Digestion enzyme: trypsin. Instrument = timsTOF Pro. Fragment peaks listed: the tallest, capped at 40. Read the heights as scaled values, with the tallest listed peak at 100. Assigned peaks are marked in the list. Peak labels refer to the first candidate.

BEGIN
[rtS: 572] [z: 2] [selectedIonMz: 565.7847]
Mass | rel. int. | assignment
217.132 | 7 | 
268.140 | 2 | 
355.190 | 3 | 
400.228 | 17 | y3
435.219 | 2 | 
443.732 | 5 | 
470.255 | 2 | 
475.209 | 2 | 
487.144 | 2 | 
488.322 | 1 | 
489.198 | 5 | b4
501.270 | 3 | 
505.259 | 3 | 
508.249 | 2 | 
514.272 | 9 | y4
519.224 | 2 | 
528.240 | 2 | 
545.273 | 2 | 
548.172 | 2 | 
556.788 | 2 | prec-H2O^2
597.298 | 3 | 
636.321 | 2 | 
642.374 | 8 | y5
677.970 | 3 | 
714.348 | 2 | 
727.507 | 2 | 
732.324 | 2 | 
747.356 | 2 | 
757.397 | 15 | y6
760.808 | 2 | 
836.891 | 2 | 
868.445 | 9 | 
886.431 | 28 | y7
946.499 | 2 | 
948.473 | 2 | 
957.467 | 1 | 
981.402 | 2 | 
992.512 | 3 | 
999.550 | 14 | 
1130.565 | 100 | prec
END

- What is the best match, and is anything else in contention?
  {"MIEDKNPQR": 0.99}

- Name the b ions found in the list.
  b4.

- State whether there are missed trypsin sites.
  The sequence shows 1: after K5.

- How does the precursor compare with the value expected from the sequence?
  The m/z calculates to 565.7848, so the error is -0.1 ppm.